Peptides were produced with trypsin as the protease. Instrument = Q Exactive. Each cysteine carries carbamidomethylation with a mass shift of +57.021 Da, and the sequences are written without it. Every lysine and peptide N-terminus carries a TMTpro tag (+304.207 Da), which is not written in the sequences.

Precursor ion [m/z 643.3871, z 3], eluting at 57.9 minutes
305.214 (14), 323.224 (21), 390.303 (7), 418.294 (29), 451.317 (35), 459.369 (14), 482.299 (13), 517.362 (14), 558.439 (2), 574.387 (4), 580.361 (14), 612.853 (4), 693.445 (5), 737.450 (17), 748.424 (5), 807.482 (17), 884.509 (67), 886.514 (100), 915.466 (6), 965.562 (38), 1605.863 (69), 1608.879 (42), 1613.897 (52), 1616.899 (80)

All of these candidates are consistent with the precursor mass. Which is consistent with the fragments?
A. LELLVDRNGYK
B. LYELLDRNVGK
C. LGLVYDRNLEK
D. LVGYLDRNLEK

Which one? D, LVGYLDRNLEK. b and y ions matched in the spectrum: 2 for A, 2 for B, 7 for C and 10 for D.

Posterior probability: 0.99
Fragment assignments: 965.562 is b6, 451.317 is y1, 418.294 is b1, 737.450 is b4, 807.482 is y4, 305.214 is intact tag, 517.362 is b2, 580.361 is y2, 482.299 is y5++, 390.303 is a1, 693.445 is y3, 574.387 is b3